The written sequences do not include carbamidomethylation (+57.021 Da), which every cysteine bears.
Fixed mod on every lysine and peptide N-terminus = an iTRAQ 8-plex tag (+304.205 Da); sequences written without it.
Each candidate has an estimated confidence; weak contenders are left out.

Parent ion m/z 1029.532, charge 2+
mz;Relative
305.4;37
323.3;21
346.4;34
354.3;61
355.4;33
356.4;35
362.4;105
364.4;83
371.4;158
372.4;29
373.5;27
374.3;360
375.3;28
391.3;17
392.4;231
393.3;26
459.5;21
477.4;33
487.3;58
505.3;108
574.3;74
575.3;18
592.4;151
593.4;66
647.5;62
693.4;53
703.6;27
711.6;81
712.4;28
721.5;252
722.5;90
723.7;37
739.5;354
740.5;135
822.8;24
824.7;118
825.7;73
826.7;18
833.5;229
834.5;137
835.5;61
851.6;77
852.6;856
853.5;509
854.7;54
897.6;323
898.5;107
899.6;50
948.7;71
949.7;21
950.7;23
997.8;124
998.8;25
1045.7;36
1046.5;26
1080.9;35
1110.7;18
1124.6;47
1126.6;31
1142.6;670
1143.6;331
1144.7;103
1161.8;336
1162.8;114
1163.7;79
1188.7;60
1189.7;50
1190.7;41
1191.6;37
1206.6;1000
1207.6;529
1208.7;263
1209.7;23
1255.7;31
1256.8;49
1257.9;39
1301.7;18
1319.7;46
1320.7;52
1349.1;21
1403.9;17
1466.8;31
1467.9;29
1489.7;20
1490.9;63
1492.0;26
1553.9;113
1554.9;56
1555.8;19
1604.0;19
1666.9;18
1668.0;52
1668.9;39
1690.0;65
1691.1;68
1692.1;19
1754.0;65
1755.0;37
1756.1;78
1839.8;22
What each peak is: 897.6 -> y7; 1206.6 -> y10 +PPD; 1319.7 -> y11 +I; 1466.8 -> y12 +F; 1553.9 -> y13 +S; 1666.9 -> y14 +I; 392.4 -> b1 +S; 505.3 -> b2 +I; 592.4 -> b3 +S; 739.5 -> b4 +F; 852.6 -> b5 +I; 949.7 -> b6 +P; 1161.8 -> b8 +PD; 693.4 -> y5-H2O; 1188.7 -> y10-H2O; 1301.7 -> y11-H2O; 487.3 -> b2-H2O; 721.5 -> b4-H2O; 364.4 -> a1; 477.4 -> a2; 824.7 -> a5; 711.6 -> y5 or a4; 393.3 -> b1+i; 593.4 -> b3+i; 722.5 -> b4-H2O+i; 740.5 -> b4+i; 853.5 -> b5+i; 898.5 -> y7+i; 1162.8 -> b8+i; 1189.7 -> y10-H2O+i; 1207.6 -> y10+i; 1467.9 -> y12+i; 1554.9 -> y13+i
Hits:
1. SISFIPPDGEFELM(ox)R - 99%
Mods: oxidation on M14
Theoretical neutral mass: 2057.0446 Da
From protein: AP-2 complex subunit mu (Ap2m1, P84092)
Neutral mass: 2057.049 Da
Order not shown by the fragments: P7-D8, G9-R15

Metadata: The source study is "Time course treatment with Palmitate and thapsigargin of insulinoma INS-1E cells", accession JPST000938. The biological material was derived from Rattus rattus. Conditions of this sample: material: INS-1E insulinoma cells; strain: INS-1E. Peptides were produced with trypsin as the protease. Tandem mass spectra were obtained on LTQ Orbitrap Velos by means of CID fragmentation. Expect fragment mass errors of up to 0.5 m/z.